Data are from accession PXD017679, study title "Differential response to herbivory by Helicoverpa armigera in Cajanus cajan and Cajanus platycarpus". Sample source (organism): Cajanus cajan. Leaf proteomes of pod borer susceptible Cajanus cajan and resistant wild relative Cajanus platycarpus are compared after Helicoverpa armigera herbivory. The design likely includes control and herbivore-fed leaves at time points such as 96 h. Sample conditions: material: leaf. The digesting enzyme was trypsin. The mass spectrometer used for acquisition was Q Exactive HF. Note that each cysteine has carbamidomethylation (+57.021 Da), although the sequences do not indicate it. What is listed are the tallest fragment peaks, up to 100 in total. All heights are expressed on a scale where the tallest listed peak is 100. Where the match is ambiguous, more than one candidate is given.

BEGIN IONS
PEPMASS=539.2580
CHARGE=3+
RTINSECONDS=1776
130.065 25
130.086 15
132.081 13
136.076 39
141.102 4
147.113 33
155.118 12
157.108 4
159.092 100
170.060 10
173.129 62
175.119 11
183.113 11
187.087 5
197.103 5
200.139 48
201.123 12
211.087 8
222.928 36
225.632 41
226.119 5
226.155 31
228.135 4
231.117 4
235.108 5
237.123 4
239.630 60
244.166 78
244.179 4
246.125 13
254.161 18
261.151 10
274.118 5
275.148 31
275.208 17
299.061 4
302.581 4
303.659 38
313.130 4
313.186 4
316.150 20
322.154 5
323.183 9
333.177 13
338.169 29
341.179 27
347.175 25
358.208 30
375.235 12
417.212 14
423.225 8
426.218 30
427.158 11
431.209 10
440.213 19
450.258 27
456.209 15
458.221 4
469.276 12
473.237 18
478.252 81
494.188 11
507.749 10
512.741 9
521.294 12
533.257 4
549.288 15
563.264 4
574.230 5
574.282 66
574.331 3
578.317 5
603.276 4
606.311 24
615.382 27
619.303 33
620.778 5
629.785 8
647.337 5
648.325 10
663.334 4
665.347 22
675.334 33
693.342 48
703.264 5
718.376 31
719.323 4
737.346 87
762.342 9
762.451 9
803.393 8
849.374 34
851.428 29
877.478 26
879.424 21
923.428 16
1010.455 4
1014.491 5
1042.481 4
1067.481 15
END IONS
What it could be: {"RPSHAGSWYTDNPK": "99%"}
Mods: none; Formula: C71H102N22O22; Mass error: -1.1 ppm; Explained intensity: 63%; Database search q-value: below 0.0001; Taxon: Cajanus cajan; Order taken from the database: R1-P2, S3-H4
Peak assignments:
| m/z | ion |
|---|---|
| 147.113 | y1 |
| 244.166 | y2 |
| 358.208 | y3 |
| 473.237 | y4 |
| 237.123 | y4++ |
| 574.282 | y5 |
| 737.346 | y6 |
| 923.428 | y7 |
| 1010.455 | y8 |
| 1067.481 | y9 |
| 254.161 | b2 |
| 478.252 | b4 |
| 239.630 | b4++ |
| 549.288 | b5 |
| 275.148 | b5++ |
| 606.311 | b6 |
| 303.659 | b6++ |
| 693.342 | b7 |
| 347.175 | b7++ |
| 879.424 | b8 |
| 440.213 | b8++ |
| 1042.481 | b9 |
| 629.785 | b11++ |
| 130.086 | y1-NH3 |
| 226.155 | y2-H2O |
| 341.179 | y3-NH3 |
| 456.209 | y4-NH3 |
| 323.183 | b3-H2O |
| 231.117 | b4-NH3++ |
| 675.334 | b7-H2O |
| 338.169 | b7-H2O++ |
| 431.209 | b8-H2O++ |
| 512.741 | b9-H2O++ |
| 563.264 | b10-H2O++ |
| 620.778 | b11-H2O++ |
| 450.258 | a4 |
| 521.294 | a5 |
| 578.317 | a6 |
| 665.347 | a7 |
| 851.428 | a8 |
| 1014.491 | a9 |
| 533.257 | prec-H2O+++ |
| 246.125 | int. SW-CO |
| 274.118 | int. SW |
| 494.188 | int. YTDN |
| 136.076 | immonium Y |
| 159.092 | immonium W |